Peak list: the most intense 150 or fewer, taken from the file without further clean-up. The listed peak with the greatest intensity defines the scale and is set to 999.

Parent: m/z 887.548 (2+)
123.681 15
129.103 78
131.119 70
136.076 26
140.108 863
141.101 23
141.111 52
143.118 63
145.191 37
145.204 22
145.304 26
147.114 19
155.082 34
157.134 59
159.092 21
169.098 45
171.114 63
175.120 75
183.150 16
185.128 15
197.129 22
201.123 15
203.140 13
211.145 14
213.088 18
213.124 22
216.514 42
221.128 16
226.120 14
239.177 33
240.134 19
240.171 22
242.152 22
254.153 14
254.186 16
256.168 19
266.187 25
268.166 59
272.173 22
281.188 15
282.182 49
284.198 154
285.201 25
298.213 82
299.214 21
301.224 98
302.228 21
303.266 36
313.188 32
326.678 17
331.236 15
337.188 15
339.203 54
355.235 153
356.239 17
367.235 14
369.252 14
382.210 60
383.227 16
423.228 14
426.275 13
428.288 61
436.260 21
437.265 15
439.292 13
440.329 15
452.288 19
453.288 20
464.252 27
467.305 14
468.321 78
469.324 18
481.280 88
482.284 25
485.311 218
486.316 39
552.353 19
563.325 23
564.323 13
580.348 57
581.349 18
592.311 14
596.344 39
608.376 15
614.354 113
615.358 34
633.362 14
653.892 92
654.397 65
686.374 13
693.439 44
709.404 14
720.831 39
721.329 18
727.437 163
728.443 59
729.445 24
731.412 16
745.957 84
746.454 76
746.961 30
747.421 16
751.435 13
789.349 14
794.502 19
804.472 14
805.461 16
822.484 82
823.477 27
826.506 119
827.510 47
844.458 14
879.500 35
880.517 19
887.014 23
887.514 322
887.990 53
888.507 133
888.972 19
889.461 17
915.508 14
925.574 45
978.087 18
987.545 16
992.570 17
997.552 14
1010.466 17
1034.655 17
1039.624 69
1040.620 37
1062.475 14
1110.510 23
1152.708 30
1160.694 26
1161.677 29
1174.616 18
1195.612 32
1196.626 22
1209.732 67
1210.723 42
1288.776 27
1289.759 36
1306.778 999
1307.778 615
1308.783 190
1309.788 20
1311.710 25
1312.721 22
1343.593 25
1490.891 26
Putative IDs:
- GLLK(+56.03)PGLNVVLEGPK(+56.03)K: 90%
Modifications: propionylation on K4 and propionylation on K15
Formula: C83H144N20O22
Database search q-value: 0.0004
Residues the ladder does not order: G1-L2
Assigned peaks:
129.10  y1-H2O
143.12  a2
147.11  y1
155.08  PG internal
171.11  b2
254.19  K(+56.03)P-CO internal
266.19  b3-H2O
268.17  PGL internal
282.18  K(+56.03)P internal
284.20  b3
285.20  b3 isotope
298.21  LK(+56.03) internal
299.21  LK(+56.03) internal isotope
313.19  NVV internal
331.24  y2
339.20  K(+56.03)PG internal
382.21  PGLN internal
426.28  LNVV internal
428.29  y3
452.29  LK(+56.03)PG internal
468.32  b4
469.32  b4 isotope
481.28  PGLNV internal
482.28  PGLNV internal isotope
485.31  y4
486.32  y4 isotope
580.35  PGLNVV internal
581.35  PGLNVV internal isotope
596.34  y5-H2O
614.35  y5
615.36  y5 isotope
653.89  y12^2+
654.40  y12^2+ isotope
727.44  y6
728.44  y6 isotope
729.45  y6 2nd isotope
745.96  y13^2+
746.45  y13^2+ isotope
746.96  y13^2+ 2nd isotope
826.51  y7
827.51  y7 isotope
925.57  y8
1039.62  y9
1040.62  y9 isotope
1152.71  y10
1209.73  y11
1288.78  y12-H2O
1289.76  y12-NH3
1306.78  y12
1307.78  y12 isotope
1308.78  y12 2nd isotope
1309.79  y12 3rd isotope
1490.89  y13

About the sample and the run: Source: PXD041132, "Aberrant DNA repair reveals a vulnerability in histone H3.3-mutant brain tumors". Sample origin: Homo sapiens. Sample details: strain: U2OS; material: cells (histone gel bands from total extract). The proteins underwent trypsin digestion. Spectra were acquired by HCD fragmentation; the instrument was Q Exactive HF.